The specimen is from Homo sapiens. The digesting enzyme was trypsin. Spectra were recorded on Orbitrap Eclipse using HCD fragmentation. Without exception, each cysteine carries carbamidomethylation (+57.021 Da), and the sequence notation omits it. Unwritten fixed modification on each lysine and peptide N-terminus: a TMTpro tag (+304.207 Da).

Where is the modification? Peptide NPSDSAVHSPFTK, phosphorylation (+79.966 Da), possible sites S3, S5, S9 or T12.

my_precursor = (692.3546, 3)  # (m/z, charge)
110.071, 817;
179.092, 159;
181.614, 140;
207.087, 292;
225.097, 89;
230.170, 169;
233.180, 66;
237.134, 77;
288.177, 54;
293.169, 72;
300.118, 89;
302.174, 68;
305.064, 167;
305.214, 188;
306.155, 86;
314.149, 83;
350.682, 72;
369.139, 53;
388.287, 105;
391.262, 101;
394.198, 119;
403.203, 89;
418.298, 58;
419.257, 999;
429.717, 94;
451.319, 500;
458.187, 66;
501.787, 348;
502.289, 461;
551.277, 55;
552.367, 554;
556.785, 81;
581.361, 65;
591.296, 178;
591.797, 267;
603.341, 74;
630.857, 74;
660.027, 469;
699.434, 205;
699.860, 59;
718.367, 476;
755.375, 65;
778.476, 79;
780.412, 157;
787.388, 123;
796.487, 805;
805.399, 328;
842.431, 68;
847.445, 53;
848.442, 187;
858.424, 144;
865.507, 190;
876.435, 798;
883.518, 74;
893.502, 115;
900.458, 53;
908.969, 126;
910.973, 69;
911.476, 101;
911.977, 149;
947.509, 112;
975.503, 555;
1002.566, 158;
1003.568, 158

Compatible with y2 at 552.367, y3 at 699.434 and y4 at 796.487: S9. Not compatible: T12. Agreement with b5 at 805.399, b6 at 876.435 and b7 at 975.503 is found for S9 but not for S5. The site that agrees with b4 at 718.367, b6 at 876.435 and b7 at 975.503 is S9 and not S3. The modification is located at S9, i.e. NPSDSAVHS(+79.97)PFTK.

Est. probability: 99%
Peak identities: 451.319 [y1] | 552.367 [y2] | 699.434 [y3] | 796.487 [y4] | 419.257 [b1] | 603.341 [b3] | 718.367 [b4] | 805.399 [b5] | 876.435 [b6] | 975.503 [b7] | 556.785 [b8²⁺] | 778.476 [y4-H2O] | 865.507 [y5-H3PO4] | 1002.566 [y6-H3PO4] | 501.787 [y6-H3PO4²⁺] | 591.797 [y7-NH3²⁺] | 787.388 [b5-H2O] | 858.424 [b6-H2O] | 591.296 [b9-H3PO4²⁺] | 391.262 [a1] | 848.442 [a6] | 947.509 [a7] | 237.134 [int. VH] | 300.118 [int. PSD] | 305.064 [int. HS(+79.97)] | 458.187 [int. PSDSA] | 110.071 [Imm-H] | 305.214 [whole tag] | 1003.568 [y6-H3PO4 iso1]